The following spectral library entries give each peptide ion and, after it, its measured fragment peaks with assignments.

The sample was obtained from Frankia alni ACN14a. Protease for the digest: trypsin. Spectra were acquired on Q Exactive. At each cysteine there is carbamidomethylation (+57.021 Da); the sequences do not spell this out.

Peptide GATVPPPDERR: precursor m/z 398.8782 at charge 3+
86.097|9%
98.060|12%
101.071|20% [a2]
110.072|39%
112.087|10% [imm. R-NH3]
126.055|15%
129.066|14% [b2]
129.102|12%
155.118|14%
173.129|28% [int(TV-CO)]
175.119|58% [y1]
195.112|11% [int(PP)]
201.123|8% [int(TV)]
209.104|10%
212.103|38% [b3-H2O]
214.640|72%
223.156|11%
230.113|23% [b3]
230.635|41% [y3++]
253.093|9%
283.177|33%
288.204|12%
289.488|11%
311.170|8% [b4-H2O]
325.213|11%
329.692|8%
336.675|26% [y5++]
376.196|10% [y6-H2O++]
376.691|11% [y6-NH3++]
385.202|93% [y6++]
407.192|13% [int(PPPD)]
424.722|15% [y7-H2O++]
425.217|13% [y7-NH3++]
433.728|100% [y7++]
545.308|9%
587.379|9%
654.335|11% [y5-H2O]
672.340|14% [y5]
712.328|18%
769.393|8% [y6]
Certainty: 99%